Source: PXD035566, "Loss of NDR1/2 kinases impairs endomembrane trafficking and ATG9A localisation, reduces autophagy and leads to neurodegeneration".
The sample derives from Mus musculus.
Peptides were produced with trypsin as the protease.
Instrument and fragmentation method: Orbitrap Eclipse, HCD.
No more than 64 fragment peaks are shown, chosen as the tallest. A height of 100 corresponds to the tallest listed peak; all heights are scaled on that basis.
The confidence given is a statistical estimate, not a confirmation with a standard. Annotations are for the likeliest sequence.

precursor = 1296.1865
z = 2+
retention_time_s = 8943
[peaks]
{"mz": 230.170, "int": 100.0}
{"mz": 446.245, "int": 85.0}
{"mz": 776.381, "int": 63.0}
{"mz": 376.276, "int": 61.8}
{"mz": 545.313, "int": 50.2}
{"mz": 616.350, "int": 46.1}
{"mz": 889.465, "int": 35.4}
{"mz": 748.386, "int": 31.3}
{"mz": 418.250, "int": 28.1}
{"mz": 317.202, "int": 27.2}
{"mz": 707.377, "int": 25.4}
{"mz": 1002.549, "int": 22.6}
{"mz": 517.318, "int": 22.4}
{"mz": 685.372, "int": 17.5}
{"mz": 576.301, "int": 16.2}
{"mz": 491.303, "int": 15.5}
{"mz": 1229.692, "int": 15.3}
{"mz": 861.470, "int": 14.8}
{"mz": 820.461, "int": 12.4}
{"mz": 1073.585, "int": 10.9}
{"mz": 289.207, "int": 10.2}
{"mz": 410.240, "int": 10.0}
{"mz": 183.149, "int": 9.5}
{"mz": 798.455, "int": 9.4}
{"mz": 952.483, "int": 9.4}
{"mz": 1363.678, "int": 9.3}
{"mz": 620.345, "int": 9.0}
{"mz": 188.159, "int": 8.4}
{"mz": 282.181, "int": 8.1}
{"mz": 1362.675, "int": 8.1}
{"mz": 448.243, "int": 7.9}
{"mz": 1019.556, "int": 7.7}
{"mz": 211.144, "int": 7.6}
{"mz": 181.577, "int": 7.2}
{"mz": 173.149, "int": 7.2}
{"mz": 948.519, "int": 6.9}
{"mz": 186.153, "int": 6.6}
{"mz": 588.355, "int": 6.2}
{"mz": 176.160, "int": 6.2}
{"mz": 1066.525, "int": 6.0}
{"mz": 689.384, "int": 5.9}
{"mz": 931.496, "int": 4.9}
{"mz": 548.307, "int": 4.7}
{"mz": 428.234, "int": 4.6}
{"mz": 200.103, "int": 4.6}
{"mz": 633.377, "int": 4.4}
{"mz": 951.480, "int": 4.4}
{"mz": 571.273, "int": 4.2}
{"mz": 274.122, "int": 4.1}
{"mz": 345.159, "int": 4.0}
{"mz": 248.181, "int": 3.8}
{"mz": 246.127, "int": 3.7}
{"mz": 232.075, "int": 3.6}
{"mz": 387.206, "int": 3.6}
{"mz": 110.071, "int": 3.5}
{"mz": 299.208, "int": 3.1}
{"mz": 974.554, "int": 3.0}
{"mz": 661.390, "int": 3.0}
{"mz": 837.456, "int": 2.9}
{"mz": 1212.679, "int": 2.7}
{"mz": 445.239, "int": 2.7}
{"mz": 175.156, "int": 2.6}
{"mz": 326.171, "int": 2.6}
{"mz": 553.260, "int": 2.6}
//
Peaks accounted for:
| m/z | ion |
|---|---|
| 376.276 | y1 |
| 491.303 | y2 |
| 620.345 | y3 |
| 707.377 | y4 |
| 820.461 | y5 |
| 948.519 | y6 |
| 1019.556 | y7 |
| 1229.692 | y9 |
| 317.202 | b1 |
| 446.245 | b2 |
| 545.313 | b3 |
| 616.350 | b4 |
| 776.381 | b5 |
| 889.465 | b6 |
| 1002.549 | b7 |
| 1073.585 | b8 |
| 1362.675 | b11 |
| 931.496 | y6-NH3 |
| 428.234 | b2-H2O |
| 289.207 | a1 |
| 418.250 | a2 |
| 517.318 | a3 |
| 588.355 | a4 |
| 748.386 | a5 |
| 861.470 | a6 |
| 974.554 | a7 |
| 183.149 | int PL-CO |
| 200.103 | int AQ |
| 211.144 | int PL |
| 232.075 | int AC(cam) |
| 246.127 | int C(cam)L-CO |
| 274.122 | int C(cam)L |
| 282.181 | int PLA |
| 326.171 | int DPL |
| 345.159 | int AC(cam)L |
| 387.206 | int C(cam)LL |
| 410.240 | int PLAQ |
| 230.170 | intact tag |
| 1363.678 | b11 M+1 |
Suggested sequence: (tmt)-SEVAC(cam)LLASSDPLAQISEDK(tmt)
Certainty: 0.99
Mods: a TMT 6/10/11-plex tag on the N-terminus, carbamidomethylation on C5 and a TMT 6/10/11-plex tag on K20; Molecular formula: C105[13C]8H189N25[15N]2O39S; Precursor error: +0.7 ppm; Matched intensity: 84%; Bond coverage: 16 of 19; Taxon: Mus musculus; Precursor neutral mass: 2590.358 Da